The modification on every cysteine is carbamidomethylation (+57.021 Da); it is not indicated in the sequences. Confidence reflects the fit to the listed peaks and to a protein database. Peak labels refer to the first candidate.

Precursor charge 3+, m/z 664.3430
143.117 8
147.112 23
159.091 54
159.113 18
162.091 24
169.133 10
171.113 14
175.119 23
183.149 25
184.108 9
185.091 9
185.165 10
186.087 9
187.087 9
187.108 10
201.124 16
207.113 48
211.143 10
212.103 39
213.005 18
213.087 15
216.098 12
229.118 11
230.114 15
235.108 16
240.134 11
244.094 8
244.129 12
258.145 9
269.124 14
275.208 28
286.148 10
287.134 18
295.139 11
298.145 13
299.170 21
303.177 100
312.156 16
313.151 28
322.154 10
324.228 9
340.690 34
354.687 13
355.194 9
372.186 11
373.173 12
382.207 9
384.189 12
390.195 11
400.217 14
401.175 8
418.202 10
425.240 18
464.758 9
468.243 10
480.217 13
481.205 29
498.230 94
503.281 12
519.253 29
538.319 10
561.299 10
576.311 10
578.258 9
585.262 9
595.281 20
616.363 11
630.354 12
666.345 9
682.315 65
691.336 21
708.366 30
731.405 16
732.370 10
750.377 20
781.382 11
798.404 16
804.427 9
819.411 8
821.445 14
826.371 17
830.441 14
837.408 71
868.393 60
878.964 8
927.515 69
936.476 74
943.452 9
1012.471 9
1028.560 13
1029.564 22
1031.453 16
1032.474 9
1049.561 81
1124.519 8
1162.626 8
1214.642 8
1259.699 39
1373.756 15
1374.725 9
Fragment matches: 147.11 -> y1 +K | 275.21 -> y2 +K | 576.31 -> y4 +WD | 750.38 -> y6 +SS | 837.41 -> y7 +S | 936.48 -> y8 +V | 1049.56 -> y9 +I | 1259.70 -> y11 +PI | 630.35 -> y11²⁺ | 830.44 -> y15²⁺ | 878.96 -> y16²⁺ +P | 235.11 -> b2 +FS | 187.11 -> y3-NH3²⁺ | 732.37 -> y6-H2O | 207.11 -> a2 | 269.12 -> int. NTA-H2O | 287.13 -> int. NTA | 295.14 -> int. PNT-H2O | 313.15 -> int. PNT | 324.23 -> int. PII | 384.19 -> int. PNTA | 401.18 -> int. NTAN | 498.23 -> int. PNTAN | 595.28 -> int. PNTANP | 159.09 -> immonium W
Assignment: FSPNTANPIIVSSSWDKK - 99%
Modified residues: none
Molecular formula: C90H139N23O28
Calculated monoisotopic mass: 1990.0160 Da
Explained intensity: 36%
Cleavages seen: 10 of 17
From protein: Small ribosomal subunit protein RACK1 (DPMN_025472, A0A9D4LPD0)
Position in protein: 152-169

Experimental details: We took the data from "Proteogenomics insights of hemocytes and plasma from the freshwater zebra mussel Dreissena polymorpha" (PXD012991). Sampled organism(s): Dreissena polymorpha. The proteins underwent trypsin digestion. The measurements were made on Q Exactive.